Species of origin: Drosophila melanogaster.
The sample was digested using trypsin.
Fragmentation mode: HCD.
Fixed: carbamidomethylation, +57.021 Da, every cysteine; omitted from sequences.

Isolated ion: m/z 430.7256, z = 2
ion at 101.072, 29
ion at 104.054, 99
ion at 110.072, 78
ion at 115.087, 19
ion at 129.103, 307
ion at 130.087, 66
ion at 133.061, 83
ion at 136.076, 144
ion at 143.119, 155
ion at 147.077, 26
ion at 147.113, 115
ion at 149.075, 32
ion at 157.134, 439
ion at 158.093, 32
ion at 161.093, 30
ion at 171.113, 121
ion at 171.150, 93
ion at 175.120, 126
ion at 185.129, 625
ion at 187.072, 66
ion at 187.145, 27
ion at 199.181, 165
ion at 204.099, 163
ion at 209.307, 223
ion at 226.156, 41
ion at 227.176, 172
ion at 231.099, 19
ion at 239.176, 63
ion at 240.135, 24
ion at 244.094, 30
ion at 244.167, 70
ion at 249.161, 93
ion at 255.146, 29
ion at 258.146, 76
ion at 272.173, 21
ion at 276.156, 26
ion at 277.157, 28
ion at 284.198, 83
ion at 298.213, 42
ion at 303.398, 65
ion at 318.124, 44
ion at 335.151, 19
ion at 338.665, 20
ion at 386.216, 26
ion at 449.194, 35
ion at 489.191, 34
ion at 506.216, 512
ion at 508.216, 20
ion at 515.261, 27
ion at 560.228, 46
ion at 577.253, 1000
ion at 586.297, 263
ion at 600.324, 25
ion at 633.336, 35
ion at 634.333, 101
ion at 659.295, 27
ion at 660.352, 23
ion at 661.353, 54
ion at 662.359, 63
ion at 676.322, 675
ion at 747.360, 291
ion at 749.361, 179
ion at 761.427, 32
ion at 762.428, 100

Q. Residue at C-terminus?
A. Arginine, symbol R.

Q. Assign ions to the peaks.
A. internal-AV-28 (143.119), a2 (157.134), y1-17 (158.093), internal-AV (171.113), y1 (175.120), b2 (185.129), b3 (284.198), y2-17 (318.124), y2 (335.151), y6^2 (338.665), y3 (449.194), y4-17 (489.191), y4 (506.216), y5-17 (560.228), y5 (577.253), y6-17 (659.295), y6 (676.322), y7 (747.360)

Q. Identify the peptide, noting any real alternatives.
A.
- LAVAGNCR: 99%

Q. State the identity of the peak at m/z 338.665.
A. Peak m/z 338.665 -> y6^2: the last 6 residues (VAGNCR), charge 2+.

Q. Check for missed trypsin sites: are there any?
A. Zero.